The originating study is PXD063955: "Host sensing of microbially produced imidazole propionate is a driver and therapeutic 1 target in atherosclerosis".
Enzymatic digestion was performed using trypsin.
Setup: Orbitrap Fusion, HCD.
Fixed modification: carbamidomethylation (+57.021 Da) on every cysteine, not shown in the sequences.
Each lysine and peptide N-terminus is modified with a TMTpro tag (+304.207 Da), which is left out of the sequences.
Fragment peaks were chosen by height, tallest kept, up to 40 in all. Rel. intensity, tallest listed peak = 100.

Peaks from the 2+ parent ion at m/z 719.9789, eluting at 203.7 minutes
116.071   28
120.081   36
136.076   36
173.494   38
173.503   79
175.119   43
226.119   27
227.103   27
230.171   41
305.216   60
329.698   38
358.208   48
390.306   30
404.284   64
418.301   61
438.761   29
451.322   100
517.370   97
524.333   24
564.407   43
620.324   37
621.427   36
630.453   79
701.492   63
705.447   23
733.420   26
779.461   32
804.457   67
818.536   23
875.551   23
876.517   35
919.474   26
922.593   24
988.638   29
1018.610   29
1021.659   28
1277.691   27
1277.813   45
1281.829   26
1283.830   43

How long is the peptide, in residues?
It has 8 residues.

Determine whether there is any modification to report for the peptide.
Modifications to report: none.

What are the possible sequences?
IVTSLGLK
Match probability: 99%
Alternative assignments: none

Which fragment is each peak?
305.216: whole tag, 390.306: a1, 418.301: b1, 451.322: y1, 517.370: b2, 564.407: y2, 621.427: y3, 705.447: b4, 818.536: b5, 875.551: b6, 922.593: y6, 988.638: b7, 1021.659: y7
Apparently also in the isolation window: ADEVEALTFPPSSGK [z=3] - 620.324: b3, 779.461: y5, 876.517: y6, 919.474: b6